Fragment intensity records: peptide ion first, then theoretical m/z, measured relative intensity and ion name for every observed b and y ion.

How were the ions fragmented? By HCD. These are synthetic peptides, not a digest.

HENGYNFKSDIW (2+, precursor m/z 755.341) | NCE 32
205.097 = 18 y1
267.109 = 60 b2
318.181 = 11 y2
381.152 = 8 b3
438.173 = 8 b4
539.241 = 15 b9++
596.755 = 100 b10++
601.237 = 21 b5
648.335 = 13 y5
653.297 = 19 b11++
715.279 = 32 b6
862.348 = 53 b7
909.446 = 5 y7
990.443 = 12 b8
1192.502 = 11 b10
1243.574 = 6 y10
1372.617 = 6 y11

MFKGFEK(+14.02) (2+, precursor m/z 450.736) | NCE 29
161.128 = 12 y1
279.116 = 10 b2
290.171 = 5 y2
311.682 = 19 y5++
385.216 = 29 y6++
407.211 = 1 b3
437.239 = 6 y3
494.261 = 80 y4
622.356 = 100 y5
740.344 = 2 b6
769.424 = 60 y6

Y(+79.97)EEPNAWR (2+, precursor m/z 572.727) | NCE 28
175.119 = 13 y1
322.169 = 7 y5++
361.198 = 14 y2
373.080 = 29 b2
432.235 = 8 y3
502.122 = 5 b3
546.278 = 5 y4
643.331 = 100 y5
772.374 = 30 y6
784.255 = 3 b6
901.416 = 2 y7

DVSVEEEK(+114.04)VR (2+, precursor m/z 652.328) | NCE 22
175.119 = 15 y1
215.103 = 25 b2
274.187 = 9 y2
302.135 = 22 b3
401.203 = 9 b4
452.230 = 7 y6++
501.764 = 14 y7++
516.325 = 12 y3
530.246 = 10 b5
545.280 = 100 y8++
594.815 = 6 y9++
645.368 = 21 y4
659.288 = 6 b6
774.410 = 37 y5
788.331 = 4 b7
903.453 = 85 y6
1002.521 = 19 y7
1030.469 = 5 b8
1089.553 = 39 y8
1129.537 = 8 b9

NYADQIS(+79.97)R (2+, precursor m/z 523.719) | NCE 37
175.119 = 100 y1
278.114 = 75 b2
342.117 = 17 y2
349.151 = 31 b3
698.287 = 17 y5
769.324 = 28 y6

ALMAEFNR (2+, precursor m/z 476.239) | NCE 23
175.119 = 1 y1
185.128 = 48 b2
289.162 = 3 y2
316.169 = 14 b3
384.179 = 52 y6++
387.206 = 5 b4
436.230 = 14 y3
440.721 = 8 y7++
516.249 = 2 b5
565.273 = 31 y4
636.310 = 71 y5
767.350 = 100 y6
880.435 = 1 y7

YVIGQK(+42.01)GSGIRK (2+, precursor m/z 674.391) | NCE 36
147.113 = 9 y1
263.139 = 57 b2
303.214 = 5 y2
376.223 = 2 b3
394.243 = 6 y7++
416.298 = 2 y3
433.245 = 2 b4
458.272 = 3 y8++
473.319 = 6 y4
486.783 = 20 y9++
543.325 = 21 y10++
560.352 = 7 y5
592.859 = 3 y11++
617.373 = 47 y6
787.478 = 35 y7
915.537 = 12 y8
972.559 = 100 y9
1085.643 = 56 y10
1184.711 = 2 y11